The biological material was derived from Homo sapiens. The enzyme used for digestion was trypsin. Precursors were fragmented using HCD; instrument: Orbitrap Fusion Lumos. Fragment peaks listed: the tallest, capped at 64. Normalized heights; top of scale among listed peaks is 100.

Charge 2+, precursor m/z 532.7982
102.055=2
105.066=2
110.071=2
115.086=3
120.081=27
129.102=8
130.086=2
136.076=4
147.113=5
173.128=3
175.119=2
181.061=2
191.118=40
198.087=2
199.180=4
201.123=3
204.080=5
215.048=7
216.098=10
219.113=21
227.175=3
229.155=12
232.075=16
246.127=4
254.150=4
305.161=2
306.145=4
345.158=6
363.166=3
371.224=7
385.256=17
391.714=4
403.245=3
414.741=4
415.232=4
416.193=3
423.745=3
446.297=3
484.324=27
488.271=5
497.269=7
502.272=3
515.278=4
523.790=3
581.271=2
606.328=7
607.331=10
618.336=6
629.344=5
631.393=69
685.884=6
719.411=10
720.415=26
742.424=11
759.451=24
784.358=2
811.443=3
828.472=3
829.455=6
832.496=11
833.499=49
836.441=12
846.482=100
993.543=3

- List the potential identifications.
  #1 AFSQFVRPL (prob. 99%)

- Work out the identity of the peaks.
  y7 = 846.482, y5 = 631.393, a2 = 191.118, y4 = 484.324, F immonium = 120.081, y6 = 759.451, b2 = 219.113, y3 = 385.256, b7 = 836.441, y2 = 229.155, y6-NH3 = 742.424, internal SQ = 216.098, internal FSQ-H2O = 345.158, y7-NH3 = 829.455, y8-H2O^2+ = 488.271, b3 = 306.145, y7-H2O^2+ = 414.741, y7-NH3^2+ = 415.232, y7-H2O = 828.472, y8 = 993.543, internal FSQ = 363.166, b4-H2O = 416.193, internal FVR = 403.245, parent-H2O^2+ = 523.790, y7^2+ = 423.745, internal SQ-H2O = 198.087, b5 = 581.271